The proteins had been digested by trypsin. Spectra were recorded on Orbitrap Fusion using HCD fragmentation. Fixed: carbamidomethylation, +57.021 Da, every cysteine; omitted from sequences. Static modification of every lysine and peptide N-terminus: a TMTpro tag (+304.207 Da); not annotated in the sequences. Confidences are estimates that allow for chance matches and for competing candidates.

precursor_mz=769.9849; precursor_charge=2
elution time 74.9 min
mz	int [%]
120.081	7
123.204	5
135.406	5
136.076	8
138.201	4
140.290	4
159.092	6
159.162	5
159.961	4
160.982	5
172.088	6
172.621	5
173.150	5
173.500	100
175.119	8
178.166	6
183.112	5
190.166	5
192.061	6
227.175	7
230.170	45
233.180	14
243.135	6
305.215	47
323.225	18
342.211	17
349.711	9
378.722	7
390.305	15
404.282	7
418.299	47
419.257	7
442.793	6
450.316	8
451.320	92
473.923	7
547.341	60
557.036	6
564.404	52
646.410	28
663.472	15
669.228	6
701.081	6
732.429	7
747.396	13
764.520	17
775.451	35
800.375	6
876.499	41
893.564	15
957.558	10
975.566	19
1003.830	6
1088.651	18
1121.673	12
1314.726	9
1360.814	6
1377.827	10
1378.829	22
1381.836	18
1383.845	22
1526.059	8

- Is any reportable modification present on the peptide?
  No, none.

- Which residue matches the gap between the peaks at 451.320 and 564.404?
  gap=113.084; residue=leucine or isoleucine (L/I); residue mass=113.084

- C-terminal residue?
  Lysine, written K.

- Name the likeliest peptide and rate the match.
  LEVETVIK
ID confidence: very strong, 99%

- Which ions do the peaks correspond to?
  451.320 -> y1, 547.341 -> b2, 564.404 -> y2, 305.215 -> tag ion, 418.299 -> b1, 876.499 -> b5, 775.451 -> b4, 646.410 -> b3, 975.566 -> b6, 1088.651 -> b7, 764.520 -> y4, 893.564 -> y5, 663.472 -> y3, 390.305 -> a1, 1121.673 -> y7, 957.558 -> b6-H2O

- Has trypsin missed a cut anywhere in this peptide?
  None were missed.

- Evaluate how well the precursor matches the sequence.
  The mass error is -1.6 ppm, as the calculated m/z is 769.9861.